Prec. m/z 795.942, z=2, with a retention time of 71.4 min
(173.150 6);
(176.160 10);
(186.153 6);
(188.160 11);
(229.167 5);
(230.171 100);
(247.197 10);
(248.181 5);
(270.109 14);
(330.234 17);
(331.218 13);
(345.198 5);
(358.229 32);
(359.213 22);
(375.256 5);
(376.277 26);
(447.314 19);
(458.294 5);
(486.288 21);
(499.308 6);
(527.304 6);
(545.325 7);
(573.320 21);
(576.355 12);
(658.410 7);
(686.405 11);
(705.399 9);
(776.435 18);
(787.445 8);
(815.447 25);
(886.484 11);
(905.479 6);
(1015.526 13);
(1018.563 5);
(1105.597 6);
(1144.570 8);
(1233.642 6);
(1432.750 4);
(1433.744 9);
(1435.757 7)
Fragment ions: 230.171: cleaved tag | 330.234: a1 | 358.229: b1 | 376.277: y1 | 447.314: y2 | 458.294: a2 | 486.288: b2 | 545.325: a3 | 573.320: b3 | 576.355: y3 | 658.410: a4 | 686.405: b4 | 705.399: y4 | 776.435: y5 | 815.447: b5 | 886.484: b6 | 905.479: y6 | 1015.526: b7 | 1018.563: y7 | 1105.597: y8 | 1144.570: b8
ID: [TMT6plex]-QQSLEAEEAK[TMT6plex], probability 0.99
Modified residues: a TMT 6/10/11-plex tag on the N-terminus and a TMT 6/10/11-plex tag on K10 | Formula: C62[13C]8H117N15[15N]2O24 | Explained intensity: 71% | Bonds covered: 9 of 9 | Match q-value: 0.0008 | Protein match: Drebrin (Dbn1, Q9QXS6) | Residues: 239-248 | Protein's organism: Mus musculus | Order not shown by the fragments: none

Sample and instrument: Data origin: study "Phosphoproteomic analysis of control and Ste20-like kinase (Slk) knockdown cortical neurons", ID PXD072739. Species of origin: Mus musculus. Neurons lysed in SDS buffer with phosphatase inhibitors, lyophilized, trypsin digested, TMT10plex labelled, pooled, phosphopeptide enriched, fractionated by hydrophilic ion chromatography, analysed by nano LC-MS/MS on a Q Exactive. Conditions of this sample: material: cultured cortical neurons; time: 14-15 days in vitro; medium: Basal Medium Eagle with B-27, FBS, glucose, L-glutamine; extract: phosphopeptide enrichment; mixed conditions: control vector (channels 126-128C) and Slk knockdown shRNA (channels 129N-131). The proteins were cleaved with trypsin. Instrument and fragmentation method: Q Exactive, HCD.